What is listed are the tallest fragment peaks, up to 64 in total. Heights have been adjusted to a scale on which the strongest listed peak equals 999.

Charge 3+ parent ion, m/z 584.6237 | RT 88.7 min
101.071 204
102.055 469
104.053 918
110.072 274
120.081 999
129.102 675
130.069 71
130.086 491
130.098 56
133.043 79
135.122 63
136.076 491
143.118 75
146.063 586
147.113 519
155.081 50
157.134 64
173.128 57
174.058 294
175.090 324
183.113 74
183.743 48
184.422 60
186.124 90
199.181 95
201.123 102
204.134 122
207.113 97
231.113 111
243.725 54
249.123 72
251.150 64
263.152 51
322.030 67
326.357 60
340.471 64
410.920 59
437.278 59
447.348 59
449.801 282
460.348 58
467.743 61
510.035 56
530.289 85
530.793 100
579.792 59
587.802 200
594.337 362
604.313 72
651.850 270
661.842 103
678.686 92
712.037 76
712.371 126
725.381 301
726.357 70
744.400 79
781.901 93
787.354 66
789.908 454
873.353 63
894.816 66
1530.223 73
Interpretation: (ac)-MEFDC(cam)EGVRRLLGK, probability 99%
Modified residues: acetylation on the N-terminus and carbamidomethylation on C5 | Monoisotopic mass: 1750.8495 Da | Share of listed intensity explained: 60% | Backbone bonds with an ion: 7 of 13 | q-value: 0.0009 | Taxon: Mus musculus | Measured neutral mass: 1750.849 Da | Residues the ladder does not order: C5-E6, G7-L12
Marked peaks: 102.055 (Imm-E) | 104.053 (Imm-M) | 120.081 (Imm-F) | 129.102 (y1-H2O) | 130.086 (y1-NH3) | 133.043 (Imm-C(cam)) | 146.063 (a1) | 147.113 (y1) | 174.058 (b1) | 186.124 (y2-H2O) | 204.134 (y2) | 449.801 (y8 2+) | 594.337 (y10 2+) | 651.850 (y11 2+) | 725.381 (y12 2+) | 789.908 (y13 2+)

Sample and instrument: organism=Mus musculus. Conditions of this sample: fraction: SAX fraction pH 3. Enzyme used for proteolysis: trypsin. Method used for fragmentation: HCD.